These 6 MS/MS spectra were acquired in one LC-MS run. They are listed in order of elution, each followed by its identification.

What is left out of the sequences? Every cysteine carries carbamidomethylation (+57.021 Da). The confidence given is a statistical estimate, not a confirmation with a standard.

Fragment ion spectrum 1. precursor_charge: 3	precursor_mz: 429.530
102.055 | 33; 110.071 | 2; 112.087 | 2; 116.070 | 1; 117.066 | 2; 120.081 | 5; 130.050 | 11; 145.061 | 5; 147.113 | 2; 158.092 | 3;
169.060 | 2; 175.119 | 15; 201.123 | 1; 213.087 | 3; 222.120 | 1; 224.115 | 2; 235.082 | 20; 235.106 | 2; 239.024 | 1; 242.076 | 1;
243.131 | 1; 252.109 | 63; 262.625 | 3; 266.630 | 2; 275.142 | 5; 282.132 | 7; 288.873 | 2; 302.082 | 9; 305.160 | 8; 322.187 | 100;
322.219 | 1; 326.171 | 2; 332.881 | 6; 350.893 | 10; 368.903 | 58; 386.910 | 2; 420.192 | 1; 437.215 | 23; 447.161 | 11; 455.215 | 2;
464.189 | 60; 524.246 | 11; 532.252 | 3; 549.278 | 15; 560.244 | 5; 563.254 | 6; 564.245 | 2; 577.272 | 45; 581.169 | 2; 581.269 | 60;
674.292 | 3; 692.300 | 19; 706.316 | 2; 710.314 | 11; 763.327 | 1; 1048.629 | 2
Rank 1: NHPDLEGSDFR, 99%
Fragment annotation:
175.119	y1+
322.187	y2+
437.215	y3+
524.246	y4+
262.625	y4++
581.269	y5+
710.314	y6+
252.109	b2+
464.189	b4+
577.272	b5+
706.316	b6+
158.092	y1-NH3+
305.160	y2-NH3+
420.192	y3-NH3+
563.254	y5-H2O+
564.245	y5-NH3+
282.132	y5-H2O++
692.300	y6-H2O+
235.082	b2-NH3+
447.161	b4-NH3+
560.244	b5-NH3+
224.115	a2+
549.278	a5+
117.066	internal GS-CO
145.061	internal GS
213.087	internal PD
243.131	internal LE
326.171	internal PDL
455.215	internal PDLE
102.055	immonium E
110.071	immonium H
112.087	immonium R-NH3
120.081	immonium F

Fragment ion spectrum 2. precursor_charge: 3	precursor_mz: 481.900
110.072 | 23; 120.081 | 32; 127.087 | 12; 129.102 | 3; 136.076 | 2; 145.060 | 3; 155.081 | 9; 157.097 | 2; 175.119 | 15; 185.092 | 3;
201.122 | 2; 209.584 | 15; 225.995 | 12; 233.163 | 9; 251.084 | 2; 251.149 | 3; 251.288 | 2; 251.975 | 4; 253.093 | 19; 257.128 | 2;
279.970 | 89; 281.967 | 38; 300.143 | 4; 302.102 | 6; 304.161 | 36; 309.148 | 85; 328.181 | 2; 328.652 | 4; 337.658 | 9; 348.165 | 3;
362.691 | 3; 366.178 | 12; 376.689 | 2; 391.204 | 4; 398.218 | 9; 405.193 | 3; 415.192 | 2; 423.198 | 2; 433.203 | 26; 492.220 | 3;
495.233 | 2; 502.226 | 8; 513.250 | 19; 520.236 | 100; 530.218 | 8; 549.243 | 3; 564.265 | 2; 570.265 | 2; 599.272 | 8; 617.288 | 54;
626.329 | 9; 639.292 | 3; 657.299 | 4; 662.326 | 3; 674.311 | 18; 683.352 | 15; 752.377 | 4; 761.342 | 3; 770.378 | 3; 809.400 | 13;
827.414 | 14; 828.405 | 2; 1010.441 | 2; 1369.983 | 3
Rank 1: FLHDLGSGPSEER, 99%
Fragment annotation:
175.119	y1+
304.161	y2+
433.203	y3+
520.236	y4+
617.288	y5+
309.148	y5++
674.311	y6+
337.658	y6++
761.342	y7+
398.218	b3+
513.250	b4+
257.128	b4++
626.329	b5+
683.352	b6+
770.378	b7+
415.192	y3-H2O+
502.226	y4-H2O+
599.272	y5-H2O+
300.143	y5-H2O++
328.652	y6-H2O++
495.233	b4-H2O+
752.377	b7-H2O+
376.689	b7-H2O++
809.400	b8-H2O+
233.163	a2+
127.087	internal GP-CO
145.060	internal GS
155.081	internal GP
157.097	internal PS-CO
185.092	internal PS
251.149	internal LH
253.093	internal HD
366.178	internal LHD
423.198	internal HDLG
110.072	immonium H
120.081	immonium F

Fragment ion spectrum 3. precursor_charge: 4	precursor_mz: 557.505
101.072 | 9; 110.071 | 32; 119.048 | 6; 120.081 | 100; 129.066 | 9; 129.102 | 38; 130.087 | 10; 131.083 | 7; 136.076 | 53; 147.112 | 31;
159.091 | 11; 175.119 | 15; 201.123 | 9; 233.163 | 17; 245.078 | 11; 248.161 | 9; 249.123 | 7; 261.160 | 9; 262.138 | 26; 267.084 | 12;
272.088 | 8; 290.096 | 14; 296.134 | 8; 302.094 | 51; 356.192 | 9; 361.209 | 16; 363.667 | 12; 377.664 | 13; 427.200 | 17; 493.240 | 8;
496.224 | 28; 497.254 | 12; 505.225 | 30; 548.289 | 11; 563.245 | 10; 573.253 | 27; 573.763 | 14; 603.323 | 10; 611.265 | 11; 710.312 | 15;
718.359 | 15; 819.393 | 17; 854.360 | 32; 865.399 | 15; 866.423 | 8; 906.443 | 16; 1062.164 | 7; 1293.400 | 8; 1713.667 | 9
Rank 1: GTHSHAYVSSFM[Oxidation]STDEIVDK, 99%
Fragment annotation:
147.112	y1+
262.138	y2+
361.209	y3+
603.323	y5+
718.359	y6+
819.393	y7+
906.443	y8+
296.134	b3+
377.664	b7++
427.200	b8++
129.102	y1-H2O+
130.087	y1-NH3+
573.253	b6-H2O+
505.225	b10-H2O++
131.083	a2+
245.078	internal DE
110.071	immonium H
120.081	immonium F
136.076	immonium Y

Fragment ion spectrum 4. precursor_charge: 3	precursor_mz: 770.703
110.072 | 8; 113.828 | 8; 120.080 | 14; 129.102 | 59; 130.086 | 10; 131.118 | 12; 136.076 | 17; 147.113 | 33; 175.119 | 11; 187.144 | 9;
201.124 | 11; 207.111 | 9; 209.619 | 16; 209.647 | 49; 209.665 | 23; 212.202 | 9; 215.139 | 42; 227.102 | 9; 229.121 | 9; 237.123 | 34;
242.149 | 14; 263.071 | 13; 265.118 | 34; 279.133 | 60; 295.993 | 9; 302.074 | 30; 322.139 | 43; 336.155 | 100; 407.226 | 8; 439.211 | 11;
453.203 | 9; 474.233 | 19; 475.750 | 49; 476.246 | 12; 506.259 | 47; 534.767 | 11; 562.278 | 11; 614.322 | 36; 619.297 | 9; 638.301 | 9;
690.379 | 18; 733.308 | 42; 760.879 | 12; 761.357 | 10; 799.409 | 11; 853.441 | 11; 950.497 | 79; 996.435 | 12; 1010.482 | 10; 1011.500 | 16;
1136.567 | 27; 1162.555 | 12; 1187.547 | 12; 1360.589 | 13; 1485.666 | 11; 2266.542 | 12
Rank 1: MTDEQQKEALGEPYSELVSR, 90%
Fragment annotation:
175.119	y1+
690.379	y6+
853.441	y7+
950.497	y8+
475.750	y8++
1136.567	y10+
136.076	immonium Y

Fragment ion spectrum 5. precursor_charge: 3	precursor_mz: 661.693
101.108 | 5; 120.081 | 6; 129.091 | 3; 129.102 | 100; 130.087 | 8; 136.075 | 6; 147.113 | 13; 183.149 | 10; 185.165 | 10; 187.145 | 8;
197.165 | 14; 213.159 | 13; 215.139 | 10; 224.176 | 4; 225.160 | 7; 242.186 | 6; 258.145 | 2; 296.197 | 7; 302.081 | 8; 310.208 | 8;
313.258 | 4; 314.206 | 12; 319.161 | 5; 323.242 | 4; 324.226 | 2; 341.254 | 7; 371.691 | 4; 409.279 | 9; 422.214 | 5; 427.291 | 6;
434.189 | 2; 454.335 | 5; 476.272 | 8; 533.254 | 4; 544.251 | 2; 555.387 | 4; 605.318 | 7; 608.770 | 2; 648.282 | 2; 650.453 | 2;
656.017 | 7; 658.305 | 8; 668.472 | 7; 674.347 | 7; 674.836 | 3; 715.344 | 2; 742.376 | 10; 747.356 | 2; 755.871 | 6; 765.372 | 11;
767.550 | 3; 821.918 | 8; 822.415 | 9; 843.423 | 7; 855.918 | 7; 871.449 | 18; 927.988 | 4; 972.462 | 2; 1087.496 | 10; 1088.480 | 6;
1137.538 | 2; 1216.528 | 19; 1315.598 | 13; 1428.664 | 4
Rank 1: KIVLTIVEDETHESLEK, 99%
Fragment annotation:
147.113	y1+
476.272	y4+
605.318	y5+
742.376	y6+
371.691	y6++
843.423	y7+
422.214	y7++
972.462	y8+
1087.496	y9+
544.251	y9++
1216.528	y10+
608.770	y10++
1315.598	y11+
658.305	y11++
1428.664	y12+
765.372	y13++
821.918	y14++
871.449	y15++
927.988	y16++
242.186	b2+
341.254	b3+
454.335	b4+
555.387	b5+
668.472	b6+
767.550	b7+
129.102	y1-H2O+
130.087	y1-NH3+
258.145	y2-H2O+
224.176	b2-H2O+
225.160	b2-NH3+
323.242	b3-H2O+
324.226	b3-NH3+
650.453	b6-H2O+
101.108	a1+
313.258	a3+
656.017	precursor-NH3+++
185.165	internal IV-CO
187.145	internal LT-CO
213.159	internal IV
215.139	internal LT
296.197	internal VLT-H2O
314.206	internal VLT
427.291	internal IVLT
822.415	y14++ isotope

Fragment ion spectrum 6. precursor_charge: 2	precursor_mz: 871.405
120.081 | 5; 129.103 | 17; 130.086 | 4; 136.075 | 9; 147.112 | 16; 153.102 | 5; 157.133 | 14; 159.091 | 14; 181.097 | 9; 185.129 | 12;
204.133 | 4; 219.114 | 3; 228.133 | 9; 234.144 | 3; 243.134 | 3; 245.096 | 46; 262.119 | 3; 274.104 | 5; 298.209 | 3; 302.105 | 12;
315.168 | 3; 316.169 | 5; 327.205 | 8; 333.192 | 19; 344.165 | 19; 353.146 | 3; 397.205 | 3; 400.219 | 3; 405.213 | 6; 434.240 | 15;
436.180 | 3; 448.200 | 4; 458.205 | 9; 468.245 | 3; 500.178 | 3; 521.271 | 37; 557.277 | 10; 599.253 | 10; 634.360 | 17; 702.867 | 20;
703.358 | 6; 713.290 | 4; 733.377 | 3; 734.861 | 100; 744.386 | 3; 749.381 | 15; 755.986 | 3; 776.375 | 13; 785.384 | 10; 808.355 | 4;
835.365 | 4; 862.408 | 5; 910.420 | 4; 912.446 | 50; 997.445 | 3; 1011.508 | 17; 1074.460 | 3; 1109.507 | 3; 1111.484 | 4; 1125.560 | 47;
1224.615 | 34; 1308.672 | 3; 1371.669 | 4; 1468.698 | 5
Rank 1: GDTPM[Oxidation]VNVYDISTWK, 99%
Fragment annotation:
147.112	y1+
333.192	y2+
434.240	y3+
521.271	y4+
634.360	y5+
749.381	y6+
912.446	y7+
1011.508	y8+
1125.560	y9+
1224.615	y10+
1371.669	y11+
1468.698	y12+
734.861	y12++
785.384	y13++
274.104	b3+
129.103	y1-H2O+
130.086	y1-NH3+
316.169	y2-NH3+
776.375	y13-H2O++
353.146	b4-H2O+
500.178	b5-H2O+
599.253	b6-H2O+
713.290	b7-H2O+
862.408	precursor-H2O++
245.096	internal PM[Oxidation]
344.165	internal PM[Oxidation]V
458.205	internal PM[Oxidation]VN
557.277	internal PM[Oxidation]VNV
136.075	immonium Y
159.091	immonium W

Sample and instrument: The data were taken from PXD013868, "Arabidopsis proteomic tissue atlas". Source organism: Arabidopsis thaliana. Conditions of this sample: strain: Columbia-0; genotype: wild type. Peptides were produced with trypsin as the protease. Spectra from Q Exactive HF, fragmentation method HCD.